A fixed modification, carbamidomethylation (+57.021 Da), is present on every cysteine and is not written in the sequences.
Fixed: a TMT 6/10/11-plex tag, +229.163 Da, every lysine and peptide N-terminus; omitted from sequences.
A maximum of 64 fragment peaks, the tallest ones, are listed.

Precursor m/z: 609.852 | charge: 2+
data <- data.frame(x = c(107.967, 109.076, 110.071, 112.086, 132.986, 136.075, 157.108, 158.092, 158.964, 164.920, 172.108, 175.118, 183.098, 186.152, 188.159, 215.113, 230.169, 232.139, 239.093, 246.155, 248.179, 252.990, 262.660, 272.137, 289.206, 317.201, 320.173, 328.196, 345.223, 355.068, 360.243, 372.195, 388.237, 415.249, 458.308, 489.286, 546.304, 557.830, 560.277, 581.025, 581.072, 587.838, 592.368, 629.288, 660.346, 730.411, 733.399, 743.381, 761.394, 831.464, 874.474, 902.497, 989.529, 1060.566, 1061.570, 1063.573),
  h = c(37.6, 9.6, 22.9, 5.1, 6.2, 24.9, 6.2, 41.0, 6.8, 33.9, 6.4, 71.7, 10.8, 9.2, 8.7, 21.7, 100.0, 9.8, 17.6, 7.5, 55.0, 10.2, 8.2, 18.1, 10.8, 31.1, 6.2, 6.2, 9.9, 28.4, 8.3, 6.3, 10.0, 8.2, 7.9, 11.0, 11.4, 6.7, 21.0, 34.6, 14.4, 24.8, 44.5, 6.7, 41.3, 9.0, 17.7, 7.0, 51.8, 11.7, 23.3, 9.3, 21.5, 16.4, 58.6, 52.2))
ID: SATGNTILGR [0.99]
Modifications: only the fixed ones
Calculated monoisotopic mass: 1217.6931 Da
Share of listed intensity explained: 45%
Bond coverage: 9 of 9
Organism: Mus musculus
Stretches of unproven order: none
Fragment annotation:
175.118  y1
232.139  y2
345.223  y3
458.308  y4
730.411  y7
831.464  y8
902.497  y9
317.201  b1
388.237  b2
489.286  b3
546.304  b4
660.346  b5
761.394  b6
874.474  b7
157.108  y1-H2O
158.092  y1-NH3
215.113  y2-NH3
328.196  y3-NH3
743.381  b6-H2O
289.206  a1
360.243  a2
733.399  a6
112.086  R-NH3 immonium
230.169  intact tag

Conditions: Taxonomy: Mus musculus. The sample: material: CD4+ T cell blasts; extract: streptavidin affinity purification; mixed: p110δ-AviTag vs control pull-down, unstimulated vs TCR-stimulated. Digested with trypsin. Precursors were fragmented using HCD; instrument: Q Exactive Plus.